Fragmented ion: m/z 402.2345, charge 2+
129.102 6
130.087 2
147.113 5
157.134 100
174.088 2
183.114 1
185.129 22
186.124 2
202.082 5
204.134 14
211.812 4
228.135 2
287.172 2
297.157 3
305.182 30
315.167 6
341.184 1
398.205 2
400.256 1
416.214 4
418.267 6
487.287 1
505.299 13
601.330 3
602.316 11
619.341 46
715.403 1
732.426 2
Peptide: ALNSLTGK - 99%
PTMs: none | Formula: C34H62N10O12 | Error: -0.5 ppm | Share of listed intensity explained: 97% | Bond coverage: 7 of 7 | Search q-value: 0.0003 | Precursor neutral mass: 802.454 Da | Residues the ladder does not order: none
Fragment ions:
129.102 6 y1-H2O
130.087 2 y1-NH3
147.113 5 y1
157.134 100 a2
174.088 2 internal NS-CO
183.114 1 none
185.129 22 b2
186.124 2 y2-H2O
202.082 5 internal NS
204.134 14 y2
211.812 4 none
228.135 2 internal LN
287.172 2 y3-H2O
297.157 3 internal LNS-H2O
305.182 30 y3
315.167 6 internal LNS
341.184 1 none
398.205 2 none
400.256 1 y4-H2O
416.214 4 internal NSLT
418.267 6 y4
487.287 1 y5-H2O
505.299 13 y5
601.330 3 y6-H2O
602.316 11 y6-NH3
619.341 46 y6
715.403 1 y7-NH3
732.426 2 y7

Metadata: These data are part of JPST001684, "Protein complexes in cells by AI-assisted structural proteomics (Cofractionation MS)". Taxonomy: Bacillus subtilis subsp. subtilis str. 168. The sample: strain: 168. Protease for the digest: trypsin. For these measurements the instrument was Q Exactive.